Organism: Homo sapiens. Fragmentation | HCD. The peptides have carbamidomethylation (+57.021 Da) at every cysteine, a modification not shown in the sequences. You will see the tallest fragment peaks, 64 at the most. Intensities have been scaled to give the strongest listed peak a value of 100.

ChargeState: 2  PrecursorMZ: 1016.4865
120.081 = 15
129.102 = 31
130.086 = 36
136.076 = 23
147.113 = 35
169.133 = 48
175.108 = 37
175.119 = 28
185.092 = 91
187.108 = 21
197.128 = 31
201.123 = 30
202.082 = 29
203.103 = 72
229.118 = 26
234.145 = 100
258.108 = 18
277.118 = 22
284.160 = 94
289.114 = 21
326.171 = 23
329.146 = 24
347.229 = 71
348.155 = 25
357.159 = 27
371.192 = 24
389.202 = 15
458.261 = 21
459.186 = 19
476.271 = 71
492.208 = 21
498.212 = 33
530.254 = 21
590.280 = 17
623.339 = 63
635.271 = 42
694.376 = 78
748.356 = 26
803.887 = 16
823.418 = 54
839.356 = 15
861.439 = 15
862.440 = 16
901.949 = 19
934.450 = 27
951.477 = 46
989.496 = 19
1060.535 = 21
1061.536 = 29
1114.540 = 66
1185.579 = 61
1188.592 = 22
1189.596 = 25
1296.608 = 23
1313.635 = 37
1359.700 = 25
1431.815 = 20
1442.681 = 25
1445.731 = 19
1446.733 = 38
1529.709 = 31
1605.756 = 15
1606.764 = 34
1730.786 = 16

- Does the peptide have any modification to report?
  Modified: yes (deamidation on Q7).

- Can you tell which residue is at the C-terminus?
  K, that is, lysine.

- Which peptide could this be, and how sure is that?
  TTVSNSQ(deam)QAYQEAFEISK 0.98

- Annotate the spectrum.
  y(1) 147.113 | y(2) 234.145 | y(3) 347.229 | y(4) 476.271 | y(5) 623.339 | y(6) 694.376 | y(7) 823.418 | y(8) 951.477 | y(9) 1114.540 | y(10) 1185.579 | y(11) 1313.635 | y(12) 1442.681 | y(13) 1529.709 | y(15) 1730.786 | b(2) 203.103 | b(4) 389.202 | b(6) 590.280 | y(1)-18 129.102 | y(1)-17 130.086 | y(4)-18 458.261 | y(8)-17 934.450 | y(11)-17 1296.608 | b(2)-18 185.092 | b(3)-18 284.160 | b(4)-18 371.192 | a(2) 175.108 | internal VS 187.108 | internal TV 201.123 | internal SN 202.082 | internal Q(deam)Q 258.108 | internal FE 277.118 | internal SNS 289.114 | internal Q(deam)QA 329.146 | internal EAF 348.155 | internal NSQ(deam)Q 459.186 | internal Q(deam)QAY 492.208 | imm F 120.081 | imm Y 136.076